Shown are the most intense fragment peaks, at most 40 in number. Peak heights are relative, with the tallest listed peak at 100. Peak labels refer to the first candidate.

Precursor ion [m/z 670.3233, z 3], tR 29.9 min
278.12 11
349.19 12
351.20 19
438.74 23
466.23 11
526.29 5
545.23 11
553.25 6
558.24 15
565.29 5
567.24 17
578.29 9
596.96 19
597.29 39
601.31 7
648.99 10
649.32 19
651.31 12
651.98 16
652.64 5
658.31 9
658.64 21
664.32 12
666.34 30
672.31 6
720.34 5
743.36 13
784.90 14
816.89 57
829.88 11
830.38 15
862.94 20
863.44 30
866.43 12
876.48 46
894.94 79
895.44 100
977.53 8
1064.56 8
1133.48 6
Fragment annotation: b3 278.12, y3 351.20, y8 2+ 438.74, y4 466.23, internal PITVD 526.29, b10-H2O 2+ 558.24, y5 565.29, b10 2+ 567.24, y16 3+ 596.96, y16 3+ iso1 597.29, y11 2+ 601.31, parent-CH4SO 3+ 648.99, y6-NH3 649.32, y17 3+ 651.31, parent-H2O 3+ 664.32, y6 666.34, b12 2+ 672.31, y13 2+ 743.36, y14-CH4SO 2+ 784.90, y14 2+ 816.89, b15 2+ 829.88, b15 2+ iso1 830.38, y16-CH4SO 2+ 862.94, y16-CH4SO 2+ iso1 863.44, y15 2+ 866.43, y8 876.48, y16 2+ 894.94, y16 2+ iso1 895.44, y9 977.53, y10 1064.56, b10 1133.48
Suggested sequence: GYGVFM[+15.9949]HHSTPITVDFGK (confidence 99%)
PTMs: oxidation on M6 | Chemical formula: C92H133N23O26S | Theoretical neutral mass: 2007.9513 Da | Error: -1.6 ppm | Matched intensity: 88% | Bond coverage: 13 of 17 | Precursor neutral mass: 2007.948 Da

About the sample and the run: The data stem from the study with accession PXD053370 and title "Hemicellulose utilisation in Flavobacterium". Sample from Flavobacterium sp. F52. Experimental condition: strain: DSM2064 (UW101); material: whole cells; medium: minimal A medium with xyloglucan. Proteolytic enzyme: trypsin. The peptides were measured on Orbitrap Fusion.